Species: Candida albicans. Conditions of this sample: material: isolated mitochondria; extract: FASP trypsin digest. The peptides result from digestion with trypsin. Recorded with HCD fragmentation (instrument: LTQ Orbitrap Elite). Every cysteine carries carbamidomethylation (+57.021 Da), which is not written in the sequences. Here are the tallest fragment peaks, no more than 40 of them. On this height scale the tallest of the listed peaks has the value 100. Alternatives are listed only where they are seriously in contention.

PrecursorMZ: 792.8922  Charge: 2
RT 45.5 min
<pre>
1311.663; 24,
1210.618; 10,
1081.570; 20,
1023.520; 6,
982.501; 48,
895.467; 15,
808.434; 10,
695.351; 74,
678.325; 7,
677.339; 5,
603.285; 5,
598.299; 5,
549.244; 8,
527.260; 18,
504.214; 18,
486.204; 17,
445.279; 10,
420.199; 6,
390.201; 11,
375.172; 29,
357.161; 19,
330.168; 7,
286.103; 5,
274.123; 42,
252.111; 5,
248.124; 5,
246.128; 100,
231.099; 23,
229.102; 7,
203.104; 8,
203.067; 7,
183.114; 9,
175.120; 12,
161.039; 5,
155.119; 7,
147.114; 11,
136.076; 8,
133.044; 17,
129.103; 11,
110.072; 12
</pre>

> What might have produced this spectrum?
CLTEVSSLPAHNEK
Match confidence: almost certain
Not ruled out: n/a

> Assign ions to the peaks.
y1 at 147.114; y3 at 390.201; y4 at 527.260; y5 at 598.299; y6 at 695.351; y7 at 808.434; y8 at 895.467; y9 at 982.501; y10 at 1081.570; y11 at 1210.618; y12 at 1311.663; b2 at 274.123; b3 at 375.172; b4 at 504.214; b5 at 603.285; y1-H2O at 129.103; y6-H2O at 677.339; y6-NH3 at 678.325; b3-H2O at 357.161; b4-H2O at 486.204; a1 at 133.044; a2 at 246.128; int TE-CO at 203.104; int TE at 231.099; int HN at 252.111; int TEV at 330.168; int PAHN at 420.199; int PAHNE at 549.244; immonium H at 110.072

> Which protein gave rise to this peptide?
Exportin (CRM1, A0A1D8PRR9), residues 255 to 268.

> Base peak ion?
m/z 246.128 is identified as a2, representing the first 2 residues (CL), charge 1+, minus CO.

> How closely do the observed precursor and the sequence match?
The calculated value is m/z 792.8880, and the resulting error is +5.4 ppm.